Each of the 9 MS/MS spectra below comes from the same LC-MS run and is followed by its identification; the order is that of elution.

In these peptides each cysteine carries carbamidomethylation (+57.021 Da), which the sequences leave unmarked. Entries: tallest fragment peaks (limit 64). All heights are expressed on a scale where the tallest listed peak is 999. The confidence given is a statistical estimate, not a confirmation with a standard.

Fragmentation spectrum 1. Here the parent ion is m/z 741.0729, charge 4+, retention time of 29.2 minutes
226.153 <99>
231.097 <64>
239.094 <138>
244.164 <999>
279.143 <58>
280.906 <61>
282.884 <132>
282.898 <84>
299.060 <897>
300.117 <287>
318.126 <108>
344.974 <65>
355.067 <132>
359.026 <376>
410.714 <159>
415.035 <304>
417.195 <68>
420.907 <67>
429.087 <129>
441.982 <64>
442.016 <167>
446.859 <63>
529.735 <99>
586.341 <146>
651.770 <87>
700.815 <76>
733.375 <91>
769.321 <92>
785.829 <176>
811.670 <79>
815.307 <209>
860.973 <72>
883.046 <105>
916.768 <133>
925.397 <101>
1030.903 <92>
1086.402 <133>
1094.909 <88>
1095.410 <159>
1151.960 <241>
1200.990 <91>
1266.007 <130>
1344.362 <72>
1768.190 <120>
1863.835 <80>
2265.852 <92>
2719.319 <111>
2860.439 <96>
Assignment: STEVIENQENKEEEDEPGDNCRDPK
Assignment confidence: 0.90
Calculated monoisotopic mass: 2960.2578 Da
Fragment annotation:
- 226.153: y2-18
- 244.164: y2
- 300.117: b3-18
- 318.126: b3
- 417.195: b4
- 529.735: y9(2+)
- 651.770: y11(2+)
- 1151.960: y19(2+)

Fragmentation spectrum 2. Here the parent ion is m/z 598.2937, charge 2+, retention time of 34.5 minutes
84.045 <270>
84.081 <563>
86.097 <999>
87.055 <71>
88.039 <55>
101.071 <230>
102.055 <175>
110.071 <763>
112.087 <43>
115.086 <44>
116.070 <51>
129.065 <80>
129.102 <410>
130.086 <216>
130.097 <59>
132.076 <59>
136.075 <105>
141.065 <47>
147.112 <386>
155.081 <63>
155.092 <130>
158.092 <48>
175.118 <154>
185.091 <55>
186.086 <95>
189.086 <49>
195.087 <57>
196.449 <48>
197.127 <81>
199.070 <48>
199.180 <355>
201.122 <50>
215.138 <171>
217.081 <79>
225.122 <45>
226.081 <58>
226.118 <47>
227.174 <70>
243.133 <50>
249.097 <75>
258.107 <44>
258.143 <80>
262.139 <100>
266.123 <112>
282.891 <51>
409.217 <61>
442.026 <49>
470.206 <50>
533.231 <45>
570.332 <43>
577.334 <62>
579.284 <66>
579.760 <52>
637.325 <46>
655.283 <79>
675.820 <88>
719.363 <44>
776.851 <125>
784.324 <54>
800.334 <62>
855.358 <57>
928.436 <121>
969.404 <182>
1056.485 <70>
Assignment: LINAENACYK
Assignment confidence: 0.99
Calculated monoisotopic mass: 1194.5703 Da
Fragment annotation:
- 84.045: imm. E-18
- 84.081: imm. K-17
- 86.097: imm. L/I
- 87.055: imm. N
- 102.055: imm. E
- 129.102: y1-18
- 130.086: y1-17
- 136.075: imm. Y
- 147.112: y1
- 199.180: a2
- 227.174: b2
- 470.206: y3
- 533.231: y9-17(2+)
- 637.325: b6-18
- 655.283: y5
- 784.324: y6
- 855.358: y7
- 969.404: y8

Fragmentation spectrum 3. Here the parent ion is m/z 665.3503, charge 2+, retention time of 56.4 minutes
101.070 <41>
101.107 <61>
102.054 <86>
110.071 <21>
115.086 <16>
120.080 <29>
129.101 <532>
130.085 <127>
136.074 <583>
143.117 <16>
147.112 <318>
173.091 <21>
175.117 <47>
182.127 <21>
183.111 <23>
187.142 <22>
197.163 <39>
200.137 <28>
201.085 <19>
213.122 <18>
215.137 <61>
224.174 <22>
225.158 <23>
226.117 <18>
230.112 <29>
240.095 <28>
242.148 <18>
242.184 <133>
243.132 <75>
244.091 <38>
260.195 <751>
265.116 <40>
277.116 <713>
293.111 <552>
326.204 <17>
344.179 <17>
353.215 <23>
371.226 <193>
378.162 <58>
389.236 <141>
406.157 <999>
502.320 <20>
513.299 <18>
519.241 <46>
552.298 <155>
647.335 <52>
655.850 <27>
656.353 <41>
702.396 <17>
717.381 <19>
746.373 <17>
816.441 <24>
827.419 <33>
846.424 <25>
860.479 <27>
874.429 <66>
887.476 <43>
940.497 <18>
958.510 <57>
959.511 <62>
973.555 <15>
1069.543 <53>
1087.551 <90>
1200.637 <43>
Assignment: ELQLEAQEELK
Assignment confidence: 0.99
Calculated monoisotopic mass: 1328.6824 Da
Fragment annotation:
- 101.070: imm. Q
- 101.107: imm. K
- 102.054: a1
- 129.101: y1-18
- 130.085: y1-17
- 147.112: y1
- 215.137: a2
- 242.184: y2-18
- 243.132: b2
- 260.195: y2
- 371.226: y3-18
- 389.236: y3
- 1069.543: y9-18
- 1087.551: y9
- 1200.637: y10

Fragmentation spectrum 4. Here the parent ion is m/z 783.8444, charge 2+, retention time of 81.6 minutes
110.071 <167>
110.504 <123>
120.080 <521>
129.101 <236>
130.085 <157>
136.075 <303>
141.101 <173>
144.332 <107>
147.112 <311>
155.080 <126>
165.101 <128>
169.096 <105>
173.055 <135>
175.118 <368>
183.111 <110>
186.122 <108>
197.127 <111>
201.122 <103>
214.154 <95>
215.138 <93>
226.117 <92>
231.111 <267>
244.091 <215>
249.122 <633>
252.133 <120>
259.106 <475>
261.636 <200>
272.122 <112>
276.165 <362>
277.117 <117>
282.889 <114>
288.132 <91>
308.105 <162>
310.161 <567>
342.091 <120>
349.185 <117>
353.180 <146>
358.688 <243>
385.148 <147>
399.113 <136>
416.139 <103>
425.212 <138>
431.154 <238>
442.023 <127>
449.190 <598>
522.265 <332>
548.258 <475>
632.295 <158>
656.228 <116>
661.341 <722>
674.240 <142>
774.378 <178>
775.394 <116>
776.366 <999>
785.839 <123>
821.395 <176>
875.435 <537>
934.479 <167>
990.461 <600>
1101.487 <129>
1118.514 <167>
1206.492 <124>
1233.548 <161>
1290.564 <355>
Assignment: EFGDQDVDLVNCR
Assignment confidence: 0.99
Calculated monoisotopic mass: 1565.6780 Da
Fragment annotation:
- 120.080: imm. F
- 173.055: int(GD)
- 175.118: y1
- 244.091: int(DQ)
- 249.122: a2
- 259.106: b2-18
- 277.117: b2
- 416.139: int(GDQD)
- 431.154: b4-18
- 449.190: y3
- 548.258: y4
- 661.341: y5
- 674.240: b6-18
- 776.366: y6
- 875.435: y7
- 990.461: y8
- 1233.548: y10
- 1290.564: y11

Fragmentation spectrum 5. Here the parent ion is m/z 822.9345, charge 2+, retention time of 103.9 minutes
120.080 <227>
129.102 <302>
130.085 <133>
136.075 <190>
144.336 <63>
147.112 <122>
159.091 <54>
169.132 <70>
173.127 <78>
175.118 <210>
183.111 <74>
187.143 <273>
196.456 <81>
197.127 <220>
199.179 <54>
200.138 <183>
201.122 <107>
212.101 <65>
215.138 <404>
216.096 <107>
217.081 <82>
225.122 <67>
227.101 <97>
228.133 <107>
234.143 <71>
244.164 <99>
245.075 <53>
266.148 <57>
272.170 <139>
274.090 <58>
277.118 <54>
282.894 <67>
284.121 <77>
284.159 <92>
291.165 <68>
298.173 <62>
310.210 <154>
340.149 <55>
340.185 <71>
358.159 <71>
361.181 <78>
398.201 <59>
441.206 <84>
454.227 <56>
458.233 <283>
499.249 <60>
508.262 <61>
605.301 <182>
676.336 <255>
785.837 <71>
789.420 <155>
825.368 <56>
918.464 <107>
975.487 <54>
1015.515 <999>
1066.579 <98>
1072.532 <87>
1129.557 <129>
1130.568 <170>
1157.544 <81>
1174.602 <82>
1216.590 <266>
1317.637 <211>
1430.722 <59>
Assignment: ITITSNPEIAFPGER
Assignment confidence: 0.99
Calculated monoisotopic mass: 1643.8519 Da
Fragment annotation:
- 120.080: imm. F
- 175.118: y1
- 187.143: a2
- 197.127: b2-18
- 212.101: int(NP)
- 215.138: b2
- 227.101: int(PE)
- 284.121: int(PGE)
- 310.210: b3-18
- 340.185: int(PEI)
- 361.181: y3
- 441.206: y4-17
- 454.227: int(NPEI)
- 458.233: y4
- 508.262: y9(2+)
- 605.301: y5
- 676.336: y6
- 789.420: y7
- 918.464: y8
- 1015.515: y9
- 1129.557: y10
- 1130.568: y10+i
- 1216.590: y11
- 1317.637: y12
- 1430.722: y13

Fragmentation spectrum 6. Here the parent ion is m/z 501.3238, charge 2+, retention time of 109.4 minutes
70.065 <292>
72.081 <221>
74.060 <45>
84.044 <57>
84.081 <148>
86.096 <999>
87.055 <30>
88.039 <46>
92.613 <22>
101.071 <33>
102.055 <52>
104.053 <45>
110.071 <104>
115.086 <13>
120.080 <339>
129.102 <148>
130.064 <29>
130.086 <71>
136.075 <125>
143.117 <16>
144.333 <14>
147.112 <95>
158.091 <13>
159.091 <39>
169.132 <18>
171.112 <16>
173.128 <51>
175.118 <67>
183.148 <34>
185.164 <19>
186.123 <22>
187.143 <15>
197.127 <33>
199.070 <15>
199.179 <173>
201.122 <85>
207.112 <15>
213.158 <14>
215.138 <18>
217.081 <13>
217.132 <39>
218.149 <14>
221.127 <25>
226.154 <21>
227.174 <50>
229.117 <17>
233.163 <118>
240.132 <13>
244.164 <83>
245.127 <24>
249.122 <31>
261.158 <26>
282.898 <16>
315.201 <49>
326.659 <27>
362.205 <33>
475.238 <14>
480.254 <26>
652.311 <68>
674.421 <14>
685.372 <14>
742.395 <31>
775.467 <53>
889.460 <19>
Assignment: ILTFLVAPK
Assignment confidence: 0.99
Calculated monoisotopic mass: 1000.6321 Da
Fragment annotation:
- 70.065: imm. P
- 72.081: imm. V
- 74.060: imm. T
- 84.081: imm. K-17
- 86.096: imm. L/I
- 120.080: imm. F
- 129.102: y1-18
- 130.086: y1-17
- 143.117: int(VA-28)
- 147.112: y1
- 171.112: int(VA)
- 185.164: int(LV-28)
- 187.143: int(LT-28)
- 197.127: int(LT-18)
- 199.179: a2
- 213.158: int(LV)
- 215.138: int(LT)
- 221.127: int(TF-28)
- 226.154: y2-18
- 227.174: b2
- 233.163: int(FL-28)
- 244.164: y2
- 249.122: int(TF)
- 261.158: int(FL)
- 315.201: y3
- 362.205: int(LTF)
- 674.421: y6
- 775.467: y7

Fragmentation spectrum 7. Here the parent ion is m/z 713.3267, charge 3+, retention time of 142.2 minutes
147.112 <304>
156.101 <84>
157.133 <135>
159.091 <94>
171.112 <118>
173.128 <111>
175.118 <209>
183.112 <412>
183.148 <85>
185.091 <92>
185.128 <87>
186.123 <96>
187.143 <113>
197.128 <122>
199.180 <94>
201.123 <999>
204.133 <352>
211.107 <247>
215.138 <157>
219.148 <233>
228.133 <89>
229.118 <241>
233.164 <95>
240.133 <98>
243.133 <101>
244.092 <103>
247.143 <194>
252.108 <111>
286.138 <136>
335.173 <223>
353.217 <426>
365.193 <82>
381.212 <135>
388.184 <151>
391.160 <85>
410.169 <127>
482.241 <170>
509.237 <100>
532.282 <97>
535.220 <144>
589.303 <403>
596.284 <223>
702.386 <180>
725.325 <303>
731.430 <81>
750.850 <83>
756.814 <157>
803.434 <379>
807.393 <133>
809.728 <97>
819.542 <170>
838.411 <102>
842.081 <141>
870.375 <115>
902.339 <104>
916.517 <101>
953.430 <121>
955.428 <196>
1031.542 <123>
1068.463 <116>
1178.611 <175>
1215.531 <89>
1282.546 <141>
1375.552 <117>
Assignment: EVGILNHCFDDIENFMGK
Assignment confidence: 0.99
Calculated monoisotopic mass: 2136.9609 Da
Fragment annotation:
- 147.112: y1
- 171.112: int(GI)
- 186.123: y2-18
- 201.123: a2
- 204.133: y2
- 211.107: b2-18
- 215.138: int(IE-28)
- 228.133: int(LN)
- 229.118: b2
- 243.133: int(IE)
- 244.092: int(EN)
- 252.108: int(NH)
- 286.138: b3
- 335.173: y3
- 365.193: int(LNH)
- 381.212: b4-18
- 391.160: int(ENF)
- 482.241: y4
- 596.284: y5
- 725.325: y6
- 756.814: y12(2+)
- 838.411: y7
- 870.375: y14(2+)
- 953.430: y8
- 955.428: y16(2+)
- 1068.463: y9
- 1215.531: y10
- 1282.546: b11-18
- 1375.552: y11

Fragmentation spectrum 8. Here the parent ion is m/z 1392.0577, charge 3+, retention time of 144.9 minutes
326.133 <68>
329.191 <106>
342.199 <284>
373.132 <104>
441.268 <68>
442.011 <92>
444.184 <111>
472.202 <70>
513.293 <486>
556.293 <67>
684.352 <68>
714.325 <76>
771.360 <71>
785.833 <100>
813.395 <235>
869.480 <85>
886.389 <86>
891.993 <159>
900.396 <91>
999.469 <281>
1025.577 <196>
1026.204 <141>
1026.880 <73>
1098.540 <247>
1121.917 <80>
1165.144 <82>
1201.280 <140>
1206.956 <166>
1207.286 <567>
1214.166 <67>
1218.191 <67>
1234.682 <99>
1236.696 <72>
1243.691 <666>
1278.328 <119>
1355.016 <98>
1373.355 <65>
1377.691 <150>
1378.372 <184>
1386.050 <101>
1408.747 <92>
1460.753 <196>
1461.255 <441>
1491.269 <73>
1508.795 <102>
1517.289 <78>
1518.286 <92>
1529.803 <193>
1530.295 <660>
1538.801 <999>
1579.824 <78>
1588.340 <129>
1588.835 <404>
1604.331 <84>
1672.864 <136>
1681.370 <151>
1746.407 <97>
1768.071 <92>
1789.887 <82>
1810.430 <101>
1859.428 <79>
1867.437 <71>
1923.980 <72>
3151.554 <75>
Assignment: LVEVDQEWVPYSQDASLYLRPTFIGIEPSLGVSRPGR
Assignment confidence: 0.90
Calculated monoisotopic mass: 4173.1535 Da
Fragment annotation:
- 329.191: y3
- 342.199: b3
- 373.132: int(DQE)
- 441.268: b4
- 444.184: int(QEW)
- 472.202: int(EVDQ)
- 513.293: y10(2+)
- 556.293: b5
- 684.352: b6
- 813.395: b7
- 891.993: y17(2+)
- 999.469: b8
- 1025.577: y10
- 1098.540: b9
- 1234.682: y23-18(2+)
- 1243.691: y23(2+)
- 1386.050: prec-18(3+)
- 1408.747: y26(2+)
- 1529.803: y28-18(2+)
- 1530.295: y28-17(2+)
- 1538.801: y28(2+)
- 1579.824: y29-17(2+)
- 1588.340: y29(2+)
- 1588.835: y29(2+)+i
- 1672.864: y30-17(2+)
- 1681.370: y30(2+)
- 1867.437: y33(2+)

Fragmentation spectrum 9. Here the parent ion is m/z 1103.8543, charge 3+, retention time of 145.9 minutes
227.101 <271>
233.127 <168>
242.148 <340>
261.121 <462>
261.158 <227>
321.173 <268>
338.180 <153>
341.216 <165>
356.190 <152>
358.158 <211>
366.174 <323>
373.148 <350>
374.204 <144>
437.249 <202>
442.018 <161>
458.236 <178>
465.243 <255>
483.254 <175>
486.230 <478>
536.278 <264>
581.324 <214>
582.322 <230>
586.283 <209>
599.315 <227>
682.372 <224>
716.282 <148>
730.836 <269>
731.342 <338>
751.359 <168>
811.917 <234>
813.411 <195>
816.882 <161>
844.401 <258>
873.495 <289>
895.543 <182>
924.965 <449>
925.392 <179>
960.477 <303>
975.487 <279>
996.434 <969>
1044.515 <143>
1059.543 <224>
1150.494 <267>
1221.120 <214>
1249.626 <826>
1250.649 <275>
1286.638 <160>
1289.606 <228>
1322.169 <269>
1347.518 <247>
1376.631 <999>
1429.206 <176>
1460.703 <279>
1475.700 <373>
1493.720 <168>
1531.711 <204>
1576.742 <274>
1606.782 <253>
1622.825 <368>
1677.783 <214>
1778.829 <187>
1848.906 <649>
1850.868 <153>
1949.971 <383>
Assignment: KFGNSEFDAPGPNVATTTVSDDVFMTFISSK
Assignment confidence: 0.99
Calculated monoisotopic mass: 3308.5547 Da
Fragment annotation:
- 321.173: y3
- 366.174: int(PGPN)
- 465.243: int(PGPNV)
- 483.254: int(PNVAT)
- 536.278: int(PGPNVA)
- 581.324: y5
- 682.372: y6
- 730.836: b14(2+)
- 731.342: b14(2+)+i
- 813.411: y7
- 816.882: b16(2+)
- 925.392: b8
- 960.477: y8
- 996.434: b9
- 1059.543: y9
- 1150.494: b11
- 1289.606: y11
- 1376.631: y12
- 1475.700: y13
- 1531.711: b15
- 1576.742: y14
- 1677.783: y15
- 1778.829: y16

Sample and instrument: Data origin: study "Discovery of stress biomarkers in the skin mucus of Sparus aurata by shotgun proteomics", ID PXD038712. This one is from Sparus aurata. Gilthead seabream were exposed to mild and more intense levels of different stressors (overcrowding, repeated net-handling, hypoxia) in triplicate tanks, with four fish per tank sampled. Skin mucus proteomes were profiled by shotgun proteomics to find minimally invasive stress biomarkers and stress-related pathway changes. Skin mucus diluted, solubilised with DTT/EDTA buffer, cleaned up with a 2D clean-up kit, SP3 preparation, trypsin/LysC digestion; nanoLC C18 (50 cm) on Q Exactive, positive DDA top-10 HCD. Recorded for this sample: material: skin mucus; treatment: repeated net-handling. Proteins were digested with trypsin. Tandem mass spectra were obtained on Q Exactive.